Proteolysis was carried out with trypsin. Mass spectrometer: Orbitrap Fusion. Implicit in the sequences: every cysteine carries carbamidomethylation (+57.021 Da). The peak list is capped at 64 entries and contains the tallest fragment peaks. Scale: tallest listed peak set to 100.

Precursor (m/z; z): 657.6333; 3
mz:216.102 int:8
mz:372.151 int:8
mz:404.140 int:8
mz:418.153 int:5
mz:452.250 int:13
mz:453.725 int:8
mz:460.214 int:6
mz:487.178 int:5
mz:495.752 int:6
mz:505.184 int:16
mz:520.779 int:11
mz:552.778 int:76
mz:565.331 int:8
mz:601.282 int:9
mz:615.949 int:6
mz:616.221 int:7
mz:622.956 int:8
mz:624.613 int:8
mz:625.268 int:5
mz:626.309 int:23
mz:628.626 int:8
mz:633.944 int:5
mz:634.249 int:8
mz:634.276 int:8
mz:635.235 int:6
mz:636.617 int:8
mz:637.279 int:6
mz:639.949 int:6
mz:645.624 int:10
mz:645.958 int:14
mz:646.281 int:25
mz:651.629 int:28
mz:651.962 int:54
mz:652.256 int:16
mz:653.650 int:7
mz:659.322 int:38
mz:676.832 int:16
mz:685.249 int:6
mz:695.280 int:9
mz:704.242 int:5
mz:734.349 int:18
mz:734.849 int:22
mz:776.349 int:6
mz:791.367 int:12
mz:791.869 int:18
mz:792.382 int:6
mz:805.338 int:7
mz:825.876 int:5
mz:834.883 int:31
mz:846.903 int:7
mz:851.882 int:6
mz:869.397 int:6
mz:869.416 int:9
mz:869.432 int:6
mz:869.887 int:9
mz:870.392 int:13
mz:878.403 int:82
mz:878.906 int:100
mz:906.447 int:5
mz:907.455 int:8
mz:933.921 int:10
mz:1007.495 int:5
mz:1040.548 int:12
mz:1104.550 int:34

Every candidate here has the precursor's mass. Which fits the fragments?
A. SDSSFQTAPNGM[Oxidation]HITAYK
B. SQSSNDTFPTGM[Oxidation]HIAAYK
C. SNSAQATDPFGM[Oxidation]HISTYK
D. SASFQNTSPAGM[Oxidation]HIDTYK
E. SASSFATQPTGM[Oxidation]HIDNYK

SQSSNDTFPTGM[Oxidation]HIAAYK, listed as B. The matched b and y ions number 1 for A, 13 for B, 0 for C, 0 for D and 0 for E.

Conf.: very high
Fragment ions: 452.250: y4, 565.331: y5, 906.447: y8, 453.725: y8++, 1007.495: y9, 1104.550: y10, 552.778: y10++, 626.309: y11++, 676.832: y12++, 734.349: y13++, 791.367: y14++, 834.883: y15++, 878.403: y16++, 628.626: y17+++, 1040.548: y10-CH4SO, 520.779: y10-CH4SO++, 825.876: y15-H2O++, 869.397: y16-H2O++, 869.887: y16-NH3++, 933.921: y17-NH3++, 372.151: b4-H2O, 487.178: b5-NH3, 695.280: b13-NH3++, 651.629: precursor-H2O+++, 651.962: precursor-NH3+++, 404.140: int. SSND, 418.153: int. SNDT, 734.849: y13++ M+1, 791.869: y14++ M+1, 870.392: y16-NH3++ M+1, 878.906: y16++ M+1